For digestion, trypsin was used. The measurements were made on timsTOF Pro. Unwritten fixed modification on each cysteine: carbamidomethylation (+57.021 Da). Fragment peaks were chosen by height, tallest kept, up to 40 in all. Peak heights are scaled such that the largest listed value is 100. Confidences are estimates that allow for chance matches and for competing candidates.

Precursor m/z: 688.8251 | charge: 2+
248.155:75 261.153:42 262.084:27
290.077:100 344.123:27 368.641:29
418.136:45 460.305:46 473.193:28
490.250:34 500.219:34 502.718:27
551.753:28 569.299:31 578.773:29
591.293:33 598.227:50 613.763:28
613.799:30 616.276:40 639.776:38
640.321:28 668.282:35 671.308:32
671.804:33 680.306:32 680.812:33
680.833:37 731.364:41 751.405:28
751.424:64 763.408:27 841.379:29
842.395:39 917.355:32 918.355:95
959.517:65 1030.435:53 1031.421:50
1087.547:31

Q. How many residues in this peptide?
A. It has 11 residues.

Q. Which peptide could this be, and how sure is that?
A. CEQAHQYLVTK
Est. probability: 98%

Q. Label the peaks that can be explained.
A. 248.155: y2 | 262.084: a2 | 290.077: b2 | 368.641: b6-18^2+ | 418.136: b3 | 460.305: y4 | 500.219: int. AHQY | 680.306: precursor-17^2+ | 680.812: precursor-17^2+ 13C | 751.424: y6 | 917.355: b7 | 959.517: y8 | 1030.435: b8

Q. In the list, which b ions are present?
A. b2, b3, b7 and b8.

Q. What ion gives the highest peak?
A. m/z 290.077 is b2: the first 2 residues (CE), charge 1+.

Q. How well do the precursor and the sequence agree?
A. Using the theoretical m/z of 688.8350, one obtains an error of -14.4 ppm.